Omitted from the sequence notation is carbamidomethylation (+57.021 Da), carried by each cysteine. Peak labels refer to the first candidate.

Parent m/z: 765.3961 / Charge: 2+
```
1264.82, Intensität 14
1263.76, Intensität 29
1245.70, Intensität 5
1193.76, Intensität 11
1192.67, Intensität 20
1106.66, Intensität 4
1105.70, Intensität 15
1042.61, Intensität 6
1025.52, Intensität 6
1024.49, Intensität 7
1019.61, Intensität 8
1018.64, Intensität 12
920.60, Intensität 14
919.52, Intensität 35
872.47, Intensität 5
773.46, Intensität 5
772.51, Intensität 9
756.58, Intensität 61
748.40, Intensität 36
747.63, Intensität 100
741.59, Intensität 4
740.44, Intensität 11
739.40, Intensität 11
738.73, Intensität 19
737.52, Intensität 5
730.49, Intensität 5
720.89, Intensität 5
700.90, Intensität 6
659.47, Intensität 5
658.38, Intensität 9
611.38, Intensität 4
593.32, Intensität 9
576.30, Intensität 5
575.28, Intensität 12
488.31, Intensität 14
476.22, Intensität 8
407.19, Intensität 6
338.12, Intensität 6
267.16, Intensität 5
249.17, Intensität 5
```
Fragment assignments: 249.17 -> b2-H2O, 267.16 -> b2, 338.12 -> b3, 407.19 -> b4-H2O, 488.31 -> y4, 593.32 -> b6-H2O, 611.38 -> b6, 658.38 -> y6, 659.47 -> y6 isotope, 700.90 -> y13^2, 730.49 -> a7, 740.44 -> b7-H2O, 741.59 -> b7-H2O isotope, 756.58 -> precursor-H2O^2, 772.51 -> y7, 773.46 -> y7 isotope, 872.47 -> b8, 919.52 -> y8, 920.60 -> y8 isotope, 1018.64 -> y9, 1019.61 -> y9 isotope, 1024.49 -> b10-H2O, 1042.61 -> b10, 1105.70 -> y10, 1106.66 -> y10 isotope, 1192.67 -> y11, 1193.76 -> y11 isotope, 1263.76 -> y12, 1264.82 -> y12 isotope
Match: EHASSVFNGIGYIK[Label:13C(6)15N(2)]
Conf.: 0.99
Precursor mass error: +0.7 ppm
Explained intensity: 62%
Source protein: FeS assembly protein SufD (sufD, A0A0H3KFA1)
Measured neutral mass: 1528.778 Da

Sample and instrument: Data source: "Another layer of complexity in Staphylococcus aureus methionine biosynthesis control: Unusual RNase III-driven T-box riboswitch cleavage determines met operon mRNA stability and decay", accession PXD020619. This one is from Staphylococcus aureus subsp. aureus str. Newman. Peptides were generated by digestion with trypsin. The technique used to fragment the peptides was CID. Fragments were measured at unit resolution, so match them within 0.5 m/z.